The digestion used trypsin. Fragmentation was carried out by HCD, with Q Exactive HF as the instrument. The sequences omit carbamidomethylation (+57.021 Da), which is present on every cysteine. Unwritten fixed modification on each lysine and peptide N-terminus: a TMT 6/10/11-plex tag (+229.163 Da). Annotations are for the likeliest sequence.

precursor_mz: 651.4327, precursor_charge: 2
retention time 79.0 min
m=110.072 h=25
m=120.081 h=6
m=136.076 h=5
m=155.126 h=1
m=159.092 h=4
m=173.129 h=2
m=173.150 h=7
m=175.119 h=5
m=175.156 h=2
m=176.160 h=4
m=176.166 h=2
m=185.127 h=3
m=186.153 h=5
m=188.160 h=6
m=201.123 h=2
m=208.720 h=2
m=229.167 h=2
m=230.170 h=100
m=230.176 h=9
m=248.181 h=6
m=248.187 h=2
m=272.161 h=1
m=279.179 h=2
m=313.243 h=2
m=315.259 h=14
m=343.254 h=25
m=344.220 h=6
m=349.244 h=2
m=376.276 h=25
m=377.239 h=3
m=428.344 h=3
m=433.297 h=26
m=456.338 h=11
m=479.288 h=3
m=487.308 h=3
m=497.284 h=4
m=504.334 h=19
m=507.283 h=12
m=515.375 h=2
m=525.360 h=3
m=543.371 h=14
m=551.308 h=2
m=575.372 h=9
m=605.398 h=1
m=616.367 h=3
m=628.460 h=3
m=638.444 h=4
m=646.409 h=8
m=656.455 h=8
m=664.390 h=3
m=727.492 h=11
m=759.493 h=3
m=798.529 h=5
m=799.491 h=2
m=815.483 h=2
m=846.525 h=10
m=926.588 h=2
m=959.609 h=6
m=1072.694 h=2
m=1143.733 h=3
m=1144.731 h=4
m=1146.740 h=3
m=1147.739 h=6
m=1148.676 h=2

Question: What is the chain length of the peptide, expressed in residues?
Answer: 8 residues in total.

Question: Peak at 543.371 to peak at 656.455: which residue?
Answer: The interval measures 113.084 and matches leucine or isoleucine (L/I), residue mass 113.084.

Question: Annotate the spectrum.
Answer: y1 +K = 376.276 | y2 +Q = 504.334 | y3 +A = 575.372 | y4 +A = 646.409 | y5 +L = 759.493 | y6 +S = 846.525 | y7 +I = 959.609 | b1 +L = 343.254 | b2 +I = 456.338 | b3 +S = 543.371 | b4 +L = 656.455 | b5 +A = 727.492 | b6 +A = 798.529 | b7 +Q = 926.588 | y2-NH3 = 487.308 | b3-H2O = 525.360 | b4-H2O = 638.444 | a1 = 315.259 | a2 = 428.344 | a3 = 515.375 | a4 = 628.460 | internal SLA = 272.161 | tag ion = 230.170

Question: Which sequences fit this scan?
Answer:
1. LISLAAQK (confidence 99%)